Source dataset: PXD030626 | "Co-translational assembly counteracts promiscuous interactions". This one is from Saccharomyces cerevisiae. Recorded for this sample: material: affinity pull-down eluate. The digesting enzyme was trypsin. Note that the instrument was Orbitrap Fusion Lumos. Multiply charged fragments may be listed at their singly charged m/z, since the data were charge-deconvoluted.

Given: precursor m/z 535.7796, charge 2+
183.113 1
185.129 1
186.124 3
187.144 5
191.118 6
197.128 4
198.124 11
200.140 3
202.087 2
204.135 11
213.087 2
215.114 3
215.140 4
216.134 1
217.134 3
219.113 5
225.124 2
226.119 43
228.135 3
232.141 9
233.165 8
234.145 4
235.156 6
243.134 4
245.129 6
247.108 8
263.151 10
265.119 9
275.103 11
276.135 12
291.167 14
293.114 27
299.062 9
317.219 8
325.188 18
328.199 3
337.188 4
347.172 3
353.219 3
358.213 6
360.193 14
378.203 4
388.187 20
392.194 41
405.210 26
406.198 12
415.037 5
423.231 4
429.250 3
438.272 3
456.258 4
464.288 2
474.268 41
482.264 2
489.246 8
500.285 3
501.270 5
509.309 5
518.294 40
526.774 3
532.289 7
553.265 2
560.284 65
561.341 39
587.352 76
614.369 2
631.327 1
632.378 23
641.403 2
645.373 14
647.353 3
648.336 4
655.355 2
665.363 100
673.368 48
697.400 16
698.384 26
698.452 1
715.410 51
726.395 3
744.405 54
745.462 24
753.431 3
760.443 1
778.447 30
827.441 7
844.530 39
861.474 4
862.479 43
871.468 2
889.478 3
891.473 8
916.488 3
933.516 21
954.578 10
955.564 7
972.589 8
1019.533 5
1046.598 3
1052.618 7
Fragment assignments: 234.145 [y(2) +SK], 291.167 [y(3) +G], 405.210 [y(4) +N], 518.294 [y(5) +I], 665.363 [y(6) +F], 778.447 [y(7) +L], 293.114 [b(2) +(+27.99)-YT], 406.198 [b(3) +L], 553.265 [b(4) +F], 216.134 [y(2)-H2O], 500.285 [y(5)-H2O], 501.270 [y(5)-NH3], 647.353 [y(6)-H2O], 760.443 [y(7)-H2O], 275.103 [b(2)-H2O], 388.187 [b(3)-H2O], 648.336 [b(5)-H2O], 265.119 [a(2)], 378.203 [a(3)], 526.774 [prec-H2O(2+)]
What it could be:
1. (+27.99)-YTLFINGSK, 0.75
2. YT(+27.99)LFINGSK, 0.10
Same sequence; the site is what is uncertain.
Protein: Acetyl-CoA carboxylase (ACC1, Q00955)
Neutral mass: 1069.545 Da